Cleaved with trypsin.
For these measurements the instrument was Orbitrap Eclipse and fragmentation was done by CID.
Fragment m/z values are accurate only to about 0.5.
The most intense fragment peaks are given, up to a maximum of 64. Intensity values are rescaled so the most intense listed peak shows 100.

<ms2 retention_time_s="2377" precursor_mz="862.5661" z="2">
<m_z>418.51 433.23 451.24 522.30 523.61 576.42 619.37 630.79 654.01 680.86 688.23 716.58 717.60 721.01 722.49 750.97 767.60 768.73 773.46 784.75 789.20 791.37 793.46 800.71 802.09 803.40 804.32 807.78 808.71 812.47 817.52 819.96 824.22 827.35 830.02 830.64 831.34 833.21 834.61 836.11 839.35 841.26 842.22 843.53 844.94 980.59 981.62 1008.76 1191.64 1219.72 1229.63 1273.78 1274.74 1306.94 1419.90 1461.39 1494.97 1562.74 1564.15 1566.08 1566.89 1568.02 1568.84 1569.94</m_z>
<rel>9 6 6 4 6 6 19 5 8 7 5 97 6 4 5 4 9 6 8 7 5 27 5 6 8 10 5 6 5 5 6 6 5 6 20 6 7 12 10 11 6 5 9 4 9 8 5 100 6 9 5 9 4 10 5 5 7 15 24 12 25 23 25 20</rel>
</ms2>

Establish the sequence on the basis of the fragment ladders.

The uncharged mass of the precursor at m/z 862.5661 (2+) is 1723.118 Da.

Reading the y ions from the C-terminus, with water plus a proton (19.018) as the start:
y1 451.24: +432.22 = K(+304.21)
y2 522.30: +71.06 = A
y3 619.37: +97.07 = P
y4 716.58: +97.21 = P
y6 1219.72: +503.14 = a gap, perhaps A + K(+304.21)
y7 1306.94: +87.22 = S
From: last y ion; to: whole peptide (MH+); difference: 417.18 = L/I with the terminal +304.21

b series (read from the N-terminus; start 1.007, a proton):
b1 418.51: +417.50 = L/I with the terminal +304.21
b3 576.42: +157.91 = a gap, perhaps A + S, or G + T
b4 1008.76: +432.34 = K(+304.21)
b ion 1273.78: +265.02 = a gap, perhaps H + Q
Delta (MH+ - H2O - last b): 432.33 = K(+304.21)

b 576.42 plus y 1219.72 differs from the neutral mass plus two protons by 71.01 = A

Matched to (+304.21)-LSAK(+304.21)PPAK(+304.21), 1723.118 Da calc. Caveat: nothing in these steps tells L from I.

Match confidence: high, 99%
Matched peaks:
- y1, 451.24
- y2, 522.30
- y3, 619.37
- y4, 716.58
- y6, 1219.72
- y7, 1306.94
- y7++, 654.01
- b1, 418.51
- b3, 576.42
- b4, 1008.76
- b7, 1273.78
- y4 isotope, 717.60
- b7 isotope, 1274.74